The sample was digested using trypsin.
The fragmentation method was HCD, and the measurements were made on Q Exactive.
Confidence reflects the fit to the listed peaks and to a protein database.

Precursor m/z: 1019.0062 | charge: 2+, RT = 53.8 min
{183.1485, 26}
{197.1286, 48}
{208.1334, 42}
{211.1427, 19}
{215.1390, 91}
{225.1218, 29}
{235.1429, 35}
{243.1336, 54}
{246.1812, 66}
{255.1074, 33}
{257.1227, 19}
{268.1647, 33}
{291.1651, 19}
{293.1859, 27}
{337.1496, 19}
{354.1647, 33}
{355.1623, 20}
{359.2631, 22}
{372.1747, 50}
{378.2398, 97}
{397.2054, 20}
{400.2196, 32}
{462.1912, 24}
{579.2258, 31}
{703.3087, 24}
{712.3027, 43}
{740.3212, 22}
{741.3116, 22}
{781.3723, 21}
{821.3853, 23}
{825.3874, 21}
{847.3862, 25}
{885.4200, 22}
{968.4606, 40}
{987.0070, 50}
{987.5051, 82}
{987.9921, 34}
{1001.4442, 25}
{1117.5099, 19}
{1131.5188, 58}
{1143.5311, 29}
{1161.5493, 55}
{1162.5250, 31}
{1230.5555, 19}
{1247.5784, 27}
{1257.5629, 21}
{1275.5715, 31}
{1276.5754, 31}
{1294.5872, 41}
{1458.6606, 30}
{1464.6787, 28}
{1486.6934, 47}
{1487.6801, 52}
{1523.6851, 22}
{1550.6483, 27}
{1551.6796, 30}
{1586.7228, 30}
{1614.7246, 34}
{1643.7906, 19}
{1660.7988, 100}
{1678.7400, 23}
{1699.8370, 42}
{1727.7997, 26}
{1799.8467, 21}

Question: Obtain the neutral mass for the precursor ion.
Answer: Computed: 2035.998 Da. Method: (m/z − 1.00728) × 2.

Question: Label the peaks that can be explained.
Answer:
| m/z | ion |
|---|---|
| 246.1812 | y2+ |
| 359.2631 | y3+ |
| 243.1336 | b2+ |
| 372.1747 | b3+ |
| 885.4200 | b7+ |
| 1161.5493 | b9+ |
| 1275.5715 | b10+ |
| 740.3212 | b12++ |
| 1550.6483 | b13+ |
| 1678.7400 | b14+ |
| 987.5051 | y9-H2O+ |
| 225.1218 | b2-H2O+ |
| 354.1647 | b3-H2O+ |
| 1143.5311 | b9-H2O+ |
| 1257.5629 | b10-H2O+ |
| 703.3087 | b11-NH3++ |
| 1614.7246 | b14-CH4SO+ |
| 215.1390 | a2+ |
| 1247.5784 | a10+ |
| 257.1227 | internal-GAQ |
| 1276.5754 | b10+ isotope |

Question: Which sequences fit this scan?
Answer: EIELEDRFENM[Oxidation]GAQLVK
Confidence: 0.99

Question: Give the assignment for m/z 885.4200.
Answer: The peak at m/z 885.4200 belongs to b7+, i.e. the first 7 residues (EIELEDR), charge 1+.